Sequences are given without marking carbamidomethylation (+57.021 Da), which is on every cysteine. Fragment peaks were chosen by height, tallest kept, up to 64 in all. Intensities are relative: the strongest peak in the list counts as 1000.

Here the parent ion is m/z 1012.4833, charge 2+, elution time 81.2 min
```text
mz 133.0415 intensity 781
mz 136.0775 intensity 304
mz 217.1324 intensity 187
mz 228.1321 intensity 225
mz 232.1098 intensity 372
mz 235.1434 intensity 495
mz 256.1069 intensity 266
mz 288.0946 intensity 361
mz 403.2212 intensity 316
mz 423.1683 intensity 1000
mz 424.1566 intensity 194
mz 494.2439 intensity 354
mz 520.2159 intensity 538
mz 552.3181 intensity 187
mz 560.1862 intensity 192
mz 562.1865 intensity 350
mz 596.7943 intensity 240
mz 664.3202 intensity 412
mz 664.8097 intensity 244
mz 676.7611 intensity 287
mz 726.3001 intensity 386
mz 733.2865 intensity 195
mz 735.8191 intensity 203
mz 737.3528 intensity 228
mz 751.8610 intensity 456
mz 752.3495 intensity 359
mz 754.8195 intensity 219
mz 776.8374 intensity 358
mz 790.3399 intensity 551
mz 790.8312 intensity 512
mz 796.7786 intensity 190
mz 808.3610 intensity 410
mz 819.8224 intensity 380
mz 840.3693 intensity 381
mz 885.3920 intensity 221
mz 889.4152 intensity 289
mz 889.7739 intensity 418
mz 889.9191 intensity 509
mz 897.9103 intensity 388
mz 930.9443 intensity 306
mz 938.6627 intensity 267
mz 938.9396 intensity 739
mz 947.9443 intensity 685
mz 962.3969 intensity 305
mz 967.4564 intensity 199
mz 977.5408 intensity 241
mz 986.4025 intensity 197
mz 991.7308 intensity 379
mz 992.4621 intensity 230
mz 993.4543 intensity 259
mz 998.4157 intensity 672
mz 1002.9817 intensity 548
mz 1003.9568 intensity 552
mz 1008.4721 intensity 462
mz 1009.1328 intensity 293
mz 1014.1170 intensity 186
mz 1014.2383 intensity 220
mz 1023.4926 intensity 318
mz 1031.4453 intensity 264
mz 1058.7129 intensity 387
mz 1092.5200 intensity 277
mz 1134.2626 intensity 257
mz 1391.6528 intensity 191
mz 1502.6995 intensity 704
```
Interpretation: not identified
Observed mass: 2022.952 Da

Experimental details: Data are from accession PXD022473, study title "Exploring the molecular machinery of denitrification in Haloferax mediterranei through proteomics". Taxon: Haloferax mediterranei ATCC 33500. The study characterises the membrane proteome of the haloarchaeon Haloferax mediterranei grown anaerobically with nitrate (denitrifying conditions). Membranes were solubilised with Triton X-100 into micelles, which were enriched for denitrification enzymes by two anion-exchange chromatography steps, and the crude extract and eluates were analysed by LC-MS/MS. Peptides were generated by digestion with trypsin. Spectra were acquired by CID fragmentation.